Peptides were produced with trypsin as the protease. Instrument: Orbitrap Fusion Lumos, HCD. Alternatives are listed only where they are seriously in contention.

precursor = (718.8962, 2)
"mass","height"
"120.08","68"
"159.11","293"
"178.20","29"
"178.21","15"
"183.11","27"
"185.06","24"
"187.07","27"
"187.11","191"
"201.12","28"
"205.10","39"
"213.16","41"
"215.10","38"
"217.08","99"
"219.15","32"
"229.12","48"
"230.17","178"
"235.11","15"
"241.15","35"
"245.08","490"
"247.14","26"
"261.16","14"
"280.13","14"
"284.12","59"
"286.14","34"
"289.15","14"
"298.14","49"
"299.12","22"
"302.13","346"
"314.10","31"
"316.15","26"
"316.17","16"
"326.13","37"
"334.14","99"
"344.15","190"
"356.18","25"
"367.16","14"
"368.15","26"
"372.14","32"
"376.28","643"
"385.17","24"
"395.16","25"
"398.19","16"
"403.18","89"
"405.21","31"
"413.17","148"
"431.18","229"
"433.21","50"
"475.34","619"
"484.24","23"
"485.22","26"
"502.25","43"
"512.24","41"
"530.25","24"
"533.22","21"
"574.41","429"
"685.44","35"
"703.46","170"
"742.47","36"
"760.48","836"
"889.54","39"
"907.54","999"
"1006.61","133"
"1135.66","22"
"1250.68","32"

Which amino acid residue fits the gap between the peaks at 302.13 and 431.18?
The gap is 129.05, which matches glutamate (E), residue mass 129.04.

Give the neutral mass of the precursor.
Using (m/z − 1.00728) × 2, the mass is 1435.778 Da.

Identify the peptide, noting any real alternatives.
* SVDEVFGEVVK[TMT6plex] | 99%

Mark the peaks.
y6 907.54; y5 760.48; y1 376.28; y2 475.34; internal-DE 245.08; y3 574.41; b3 302.13; a2 159.11; b4 431.18; b2 187.11; internal-VDE 344.15; tag ion 230.17; y4 703.46; b4-18 413.17; y7 1006.61; internal-DE-28 217.08; internal-FGE 334.14; a4 403.18; imm. F 120.08; b3-18 284.12; internal-EVFG 433.21; internal-EV 229.12; a5 502.25; b5-18 512.24; internal-FG 205.10; y6-18 889.54; internal-VD 215.10; internal-VDE-18 326.13; y5-18 742.47; y4-18 685.44; internal-GEV 286.14; y9 1250.68; internal-VF-28 219.15; internal-EV-28 201.12; internal-GE 187.07; internal-VF 247.14; b5 530.25; y8 1135.66

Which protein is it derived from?
UMP-CMP kinase (Cmpk1, Q9DBP5), residues 180 to 190.